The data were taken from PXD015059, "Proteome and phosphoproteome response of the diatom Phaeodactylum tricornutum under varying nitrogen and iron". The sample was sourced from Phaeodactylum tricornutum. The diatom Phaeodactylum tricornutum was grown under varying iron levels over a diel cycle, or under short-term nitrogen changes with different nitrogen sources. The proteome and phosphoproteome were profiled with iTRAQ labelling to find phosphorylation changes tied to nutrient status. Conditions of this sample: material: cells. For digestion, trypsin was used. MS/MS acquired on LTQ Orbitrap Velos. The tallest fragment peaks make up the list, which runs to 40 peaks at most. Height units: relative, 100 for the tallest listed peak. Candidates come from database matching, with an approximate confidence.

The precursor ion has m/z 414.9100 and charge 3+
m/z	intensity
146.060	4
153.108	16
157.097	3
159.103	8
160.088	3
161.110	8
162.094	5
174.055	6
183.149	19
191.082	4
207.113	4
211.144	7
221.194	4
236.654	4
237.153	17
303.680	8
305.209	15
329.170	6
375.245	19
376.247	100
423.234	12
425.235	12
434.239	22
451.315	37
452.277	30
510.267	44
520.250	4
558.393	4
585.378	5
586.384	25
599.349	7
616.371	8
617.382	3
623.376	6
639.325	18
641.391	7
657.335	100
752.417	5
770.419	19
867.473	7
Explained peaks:
376.247,b1
657.335,y5
510.267,y4
586.384,b3
434.239,y7++
770.419,y6
183.149,internal PI-CO
639.325,y5-H2O
425.235,y7-H2O++
423.234,y3
211.144,internal PI
867.473,y7
329.170,y5++
558.393,a3
Candidate peptides:
1. (+304.21)-APIFSFTR (confidence 99%)
Mods: an iTRAQ 8-plex tag on the N-terminus; Elemental formula: C52[13C]7H91N14[15N]O14; Bonds covered: 5 of 7; Protein's organism: Phaeodactylum tricornutum